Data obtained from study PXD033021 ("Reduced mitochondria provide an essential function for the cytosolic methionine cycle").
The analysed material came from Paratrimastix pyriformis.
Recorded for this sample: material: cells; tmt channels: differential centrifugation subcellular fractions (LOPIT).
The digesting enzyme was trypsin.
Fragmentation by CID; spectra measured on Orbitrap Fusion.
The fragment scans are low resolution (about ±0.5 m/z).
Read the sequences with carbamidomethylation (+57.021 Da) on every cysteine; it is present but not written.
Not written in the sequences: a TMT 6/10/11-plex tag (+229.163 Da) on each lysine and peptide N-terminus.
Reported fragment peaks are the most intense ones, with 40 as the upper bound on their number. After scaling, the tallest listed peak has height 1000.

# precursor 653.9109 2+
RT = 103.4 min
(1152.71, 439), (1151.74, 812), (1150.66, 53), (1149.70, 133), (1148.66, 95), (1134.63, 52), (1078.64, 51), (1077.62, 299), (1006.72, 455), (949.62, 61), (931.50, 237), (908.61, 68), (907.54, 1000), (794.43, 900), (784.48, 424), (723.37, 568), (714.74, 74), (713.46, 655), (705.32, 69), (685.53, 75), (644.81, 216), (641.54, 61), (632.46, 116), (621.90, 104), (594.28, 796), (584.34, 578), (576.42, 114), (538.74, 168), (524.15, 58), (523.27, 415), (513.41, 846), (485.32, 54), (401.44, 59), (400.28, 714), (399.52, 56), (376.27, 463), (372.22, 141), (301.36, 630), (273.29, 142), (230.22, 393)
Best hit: AVLAEAFK
ID confidence: 99%
PTMs: only the fixed ones; Calculated monoisotopic mass: 1305.8062 Da; Precursor error: +0.8 ppm; Backbone bonds with an ion: 7 of 7; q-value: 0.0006; Protein: Pre-mRNA-processing factor 6 (PAPYR_10087, A0ABQ8U9I2); Residues: 301-308; Species: Paratrimastix pyriformis; Order not shown by the fragments: none
Assignments:
  376.27 y(1)
  523.27 y(2)
  594.28 y(3)
  723.37 y(4)
  794.43 y(5)
  907.54 y(6)
  1006.72 y(7)
  301.36 b(1)
  400.28 b(2)
  513.41 b(3)
  584.34 b(4)
  713.46 b(5)
  784.48 b(6)
  931.50 b(7)
  576.42 y(3)-H2O
  705.32 y(4)-H2O
  273.29 a(1)
  372.22 a(2)
  485.32 a(3)
  685.53 a(5)
  644.81 precursor-H2O++
  401.44 b(2) M+1
  524.15 y(2) M+1
  908.61 y(6) M+1